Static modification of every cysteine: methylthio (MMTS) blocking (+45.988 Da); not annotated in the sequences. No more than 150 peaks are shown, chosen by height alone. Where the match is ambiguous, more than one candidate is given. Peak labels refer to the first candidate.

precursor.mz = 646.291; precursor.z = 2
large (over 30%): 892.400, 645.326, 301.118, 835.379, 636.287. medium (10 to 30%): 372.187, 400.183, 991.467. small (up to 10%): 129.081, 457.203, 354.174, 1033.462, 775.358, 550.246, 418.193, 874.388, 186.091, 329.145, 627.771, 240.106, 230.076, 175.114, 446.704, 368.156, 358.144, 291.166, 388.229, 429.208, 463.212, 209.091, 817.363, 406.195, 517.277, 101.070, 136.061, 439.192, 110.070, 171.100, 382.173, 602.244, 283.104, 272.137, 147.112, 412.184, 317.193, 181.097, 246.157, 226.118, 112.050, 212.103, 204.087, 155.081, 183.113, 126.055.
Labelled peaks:
ion	m/z
y1	147.112
y3	291.166
y4	406.195
y5	463.212
y6	550.246
y9	835.379
y9++	418.193
y10	892.400
y10++	446.704
y11	991.467
b4	301.118
b5	400.183
b6	457.203
y9-H2O	817.363
y10-H2O	874.388
b4-H2O	283.104
b5-H2O	382.173
b6-H2O	439.192
a2	101.070
a5	372.187
a6	429.208
int. GP	155.081
int. GGD	230.076
int. GGDV	329.145
ID: AGGDVGPTSSGDGSK
Assignment confidence: confident, 99%
Calculated mass: 1290.5688 Da; Intensity explained: 61%; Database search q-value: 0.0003; Source protein: HintN domain-containing protein (HPBE_LOCUS675, A0A183F3D2); Location: 402-416; Measured neutral mass: 1290.567 Da; Residues the ladder does not order: A1-D4, P7-S9, G13-S14

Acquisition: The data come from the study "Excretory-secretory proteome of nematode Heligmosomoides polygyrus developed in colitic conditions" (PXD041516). Sample organism: Heligmosomoides polygyrus bakeri. The digestion used trypsin. Acquired on LTQ Orbitrap Elite.